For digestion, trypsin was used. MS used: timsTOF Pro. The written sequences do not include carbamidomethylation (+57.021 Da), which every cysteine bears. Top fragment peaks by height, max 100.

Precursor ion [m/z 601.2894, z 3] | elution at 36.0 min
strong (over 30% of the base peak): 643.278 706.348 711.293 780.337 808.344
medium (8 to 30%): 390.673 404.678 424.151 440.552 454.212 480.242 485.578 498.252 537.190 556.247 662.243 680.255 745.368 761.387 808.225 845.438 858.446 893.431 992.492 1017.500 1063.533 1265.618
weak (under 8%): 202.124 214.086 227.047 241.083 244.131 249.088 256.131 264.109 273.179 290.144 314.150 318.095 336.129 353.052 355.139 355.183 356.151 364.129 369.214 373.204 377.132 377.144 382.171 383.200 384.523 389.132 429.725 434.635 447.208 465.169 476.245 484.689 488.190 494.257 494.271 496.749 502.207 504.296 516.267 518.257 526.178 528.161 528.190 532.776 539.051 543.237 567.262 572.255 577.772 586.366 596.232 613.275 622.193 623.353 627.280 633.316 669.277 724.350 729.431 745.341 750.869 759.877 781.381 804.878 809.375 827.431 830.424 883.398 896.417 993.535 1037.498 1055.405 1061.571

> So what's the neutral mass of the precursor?
With 1.00728 as the proton mass, (m/z − 1.00728) × 3 = 1800.846 Da.

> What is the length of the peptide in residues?
It contains 15 residues.

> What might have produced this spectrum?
{"FM[Oxidation]EITTAVIHSHEDR": "almost certain"}

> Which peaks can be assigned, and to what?
- 290.14: y2
- 390.67: y6(2+)
- 424.15: b3
- 447.21: y7(2+)
- 496.75: y8(2+)
- 556.25: y4
- 633.32: y11(2+)
- 643.28: y5
- 745.37: y13-H2O(2+)
- 780.34: y6
- 845.44: b8-CH4SO
- 893.43: y7
- 992.49: y8
- 1063.53: y9
- 1265.62: y11